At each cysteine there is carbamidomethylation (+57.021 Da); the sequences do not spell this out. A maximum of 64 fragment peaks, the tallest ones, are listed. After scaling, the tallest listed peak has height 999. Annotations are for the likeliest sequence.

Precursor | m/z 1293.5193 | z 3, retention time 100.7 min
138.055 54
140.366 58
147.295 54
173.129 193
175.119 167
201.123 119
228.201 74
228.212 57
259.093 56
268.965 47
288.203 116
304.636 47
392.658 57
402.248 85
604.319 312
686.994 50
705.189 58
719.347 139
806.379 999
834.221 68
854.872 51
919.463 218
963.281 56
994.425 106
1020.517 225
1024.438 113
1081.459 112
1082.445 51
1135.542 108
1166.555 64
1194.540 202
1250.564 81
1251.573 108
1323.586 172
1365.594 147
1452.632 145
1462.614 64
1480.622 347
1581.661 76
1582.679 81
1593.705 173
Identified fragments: y1 +R 175.119, y2 +L 288.203, y3 +N 402.248, y4 +W(+15.99) 604.319, y5 +D 719.347, y6 +S 806.379, y7 +I 919.463, y8 +T 1020.517, y9 +D 1135.542, y10 +D 1250.564, y11 +D 1365.594, y12 +D 1480.622, y13 +I 1593.705, b2 +TV 201.123, b9 1024.438, b10 +G 1081.459, b11 +I 1194.540, b12 +E 1323.586, b13 +E 1452.632, b14 +E 1581.661, y12-H2O 1462.614, a2 173.129, EE internal 259.093, y10+i 1251.573
Suggested sequence: TVAQQHDEDGIEEEDDDDDEIDDDDTISDW(+15.99)NLR (confidence 90%)
Elemental formula: C155H228N42O75
Error: +1.1 ppm
Explained intensity: 81%
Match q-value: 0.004
Protein: Transportin-1 (TNPO1, Q92973)
Location: 352-384

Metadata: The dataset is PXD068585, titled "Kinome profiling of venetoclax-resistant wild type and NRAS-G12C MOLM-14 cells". The sample material stems from Homo sapiens. Experimental condition: strain: MOLM-14; material: cells; genotype: NRAS G12C; extract: multiplexed kinase inhibitor bead enrichment. Digest: trypsin. Instrument used: Q Exactive HF. Fragmentation used: HCD.